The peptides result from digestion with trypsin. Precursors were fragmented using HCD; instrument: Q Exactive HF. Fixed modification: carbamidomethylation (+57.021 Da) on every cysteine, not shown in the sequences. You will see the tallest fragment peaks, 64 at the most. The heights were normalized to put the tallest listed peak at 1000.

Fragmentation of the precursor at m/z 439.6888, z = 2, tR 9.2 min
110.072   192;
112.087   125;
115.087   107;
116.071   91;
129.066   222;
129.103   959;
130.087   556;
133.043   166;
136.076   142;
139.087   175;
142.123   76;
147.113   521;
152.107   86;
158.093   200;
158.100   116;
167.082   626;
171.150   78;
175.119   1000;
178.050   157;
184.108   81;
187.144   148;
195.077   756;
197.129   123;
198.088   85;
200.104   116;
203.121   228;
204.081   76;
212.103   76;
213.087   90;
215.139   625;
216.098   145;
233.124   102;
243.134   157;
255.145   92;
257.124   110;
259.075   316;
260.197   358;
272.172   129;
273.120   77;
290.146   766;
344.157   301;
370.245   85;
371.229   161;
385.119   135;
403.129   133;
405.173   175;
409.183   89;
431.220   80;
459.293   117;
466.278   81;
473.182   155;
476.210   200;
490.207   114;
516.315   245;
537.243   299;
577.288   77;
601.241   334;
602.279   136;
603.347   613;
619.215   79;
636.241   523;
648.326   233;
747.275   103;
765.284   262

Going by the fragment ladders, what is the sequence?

Precursor at m/z 439.6888 and 2+, hence neutral mass 877.363 Da.

y-ion series, C-terminus onward, starting at 19.018 (water plus a proton):
y1 175.119: +156.101 = R
y2 290.146: +115.027 = D
y3 405.173: +115.027 = D
y4 476.210: +71.037 = A
y5 636.241: +160.031 = C(+57.02)
y6 765.284: +129.043 = E
MH+ - last y ion: 113.09 = L/I

Match = LECADDR, mass (calc.) = 877.360 Da. Telling L from I takes more than these masses.

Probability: 99%
Peak annotations: 175.12: y1 | 290.15: y2 | 215.14: a2 | 636.24: y5 | 765.28: y6 | 158.09: y1-NH3 | 476.21: y4 | 405.17: y3 | 133.04: imm. C(cam) | 243.13: b2 | 112.09: imm. R-NH3 | 747.28: y6-H2O | 619.22: y5-NH3 | 273.12: y2-NH3